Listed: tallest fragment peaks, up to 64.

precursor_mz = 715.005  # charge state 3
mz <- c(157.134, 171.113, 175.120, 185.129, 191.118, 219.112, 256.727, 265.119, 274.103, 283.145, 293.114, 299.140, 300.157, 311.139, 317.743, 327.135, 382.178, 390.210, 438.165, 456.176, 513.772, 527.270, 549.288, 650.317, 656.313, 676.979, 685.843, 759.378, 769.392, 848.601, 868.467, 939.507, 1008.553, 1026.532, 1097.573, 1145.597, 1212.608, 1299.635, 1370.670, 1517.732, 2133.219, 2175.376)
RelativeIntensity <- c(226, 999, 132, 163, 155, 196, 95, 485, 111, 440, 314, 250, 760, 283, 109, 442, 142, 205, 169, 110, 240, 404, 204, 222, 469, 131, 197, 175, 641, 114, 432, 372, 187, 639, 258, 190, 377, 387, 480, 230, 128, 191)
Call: AVEYYFASDASAVIEHTNR, probable
Matched intensity: 88% | Bond coverage: 15 of 18 | Protein's organism: Homo sapiens | Observed mass: 2141.993 Da | Stretches of unproven order: A1-V2, T17-N18
What each peak is: 171.113 b2; 175.120 y1; 191.118 int FA-CO; 219.112 int FA; 265.119 int EY-CO; 274.103 int ASD; 283.145 int YF-CO; 293.114 int EY; 299.140 int YY-CO; 300.157 b3; 311.139 int YF; 327.135 int YY; 382.178 int YFA; 390.210 y3; 438.165 int EYY-H2O; 456.176 int EYY; 513.772 y9(2+); 527.270 y4; 549.288 y10(2+); 650.317 y12(2+); 656.313 y5; 685.843 y13(2+); 759.378 y14(2+); 769.392 y6; 868.467 y7; 939.507 y8; 1026.532 y9; 1097.573 y10; 1212.608 y11; 1299.635 y12; 1370.670 y13; 1517.732 y14

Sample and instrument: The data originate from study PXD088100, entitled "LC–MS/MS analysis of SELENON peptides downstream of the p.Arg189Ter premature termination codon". This sample is of Homo sapiens origin. Experimental condition: strain: HEK293; material: cultured cells; genotype: expressing wild-type SELENON (FLAG-tagged); treatment: sodium selenite; dose: 1 µM; extract: FLAG immunoprecipitation, gel-separated. Proteolytic enzyme: trypsin. Note that the data were acquired on Q Exactive with HCD fragmentation.